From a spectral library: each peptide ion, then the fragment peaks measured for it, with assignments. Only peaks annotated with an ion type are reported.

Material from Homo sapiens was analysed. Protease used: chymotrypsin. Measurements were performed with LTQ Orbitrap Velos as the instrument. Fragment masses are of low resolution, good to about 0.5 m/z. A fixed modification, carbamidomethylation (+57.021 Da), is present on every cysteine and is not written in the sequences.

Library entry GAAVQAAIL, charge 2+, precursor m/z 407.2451
132.0	11	y1
227.2	24	y2-H2O
245.3	20	y2
271.2	4	a4
299.3	27	b4
316.3	8	y3
387.4	25	y4
388.4	5	y4 iso1
398.3	44	precursor-H2O++
427.3	26	b5
498.3	12	b6
515.3	52	y5
552.3	2	b7-NH3
569.3	41	b7
614.5	3	y6
682.4	100	b8
Estimated confidence: 99%

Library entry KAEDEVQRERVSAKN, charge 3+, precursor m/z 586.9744
444.3	5	b4
543.2	100	b9++ or b14+++
581.3	30	precursor-H2O+++
594.0	4	y10++
658.6	23	y11++
750.2	22	b13++
780.7	21	y13++
814.2	68	b14++
816.2	68	y14++
Estimated confidence: 99%